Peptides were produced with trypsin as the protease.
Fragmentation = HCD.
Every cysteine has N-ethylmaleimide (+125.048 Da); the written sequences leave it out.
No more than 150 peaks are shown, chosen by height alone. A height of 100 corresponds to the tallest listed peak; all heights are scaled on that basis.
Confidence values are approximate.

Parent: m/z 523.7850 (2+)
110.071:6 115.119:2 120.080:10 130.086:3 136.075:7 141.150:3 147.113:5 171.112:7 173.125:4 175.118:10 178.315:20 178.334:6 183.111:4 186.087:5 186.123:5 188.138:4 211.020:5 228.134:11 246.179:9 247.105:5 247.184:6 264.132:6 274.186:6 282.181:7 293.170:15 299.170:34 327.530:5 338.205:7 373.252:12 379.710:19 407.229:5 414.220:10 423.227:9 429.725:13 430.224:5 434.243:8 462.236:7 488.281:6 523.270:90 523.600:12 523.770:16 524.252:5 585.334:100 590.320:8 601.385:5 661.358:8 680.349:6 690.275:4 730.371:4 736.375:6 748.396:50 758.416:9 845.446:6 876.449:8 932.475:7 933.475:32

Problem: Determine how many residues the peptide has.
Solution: The peptide has 9 residues.

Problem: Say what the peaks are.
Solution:
* 136.075 = imm. Y
* 171.112 = b2+
* 175.118 = y1+
* 186.087 = GQ internal
* 274.186 = y2+
* 293.170 = y5++
* 299.170 = b3+
* 373.252 = y3+
* 429.725 = y7-H2O++
* 430.224 = y7-H2O++ 13C
* 462.236 = b4+
* 488.281 = y4+
* 585.334 = y5+
* 748.396 = y6+
* 876.449 = y7+
* 933.475 = y8+

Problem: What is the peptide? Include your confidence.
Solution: LGQYPDVVR
Conf.: firm, 99%

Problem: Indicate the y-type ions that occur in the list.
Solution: y1, y2, y3, y4, y5, y6, y7 and y8.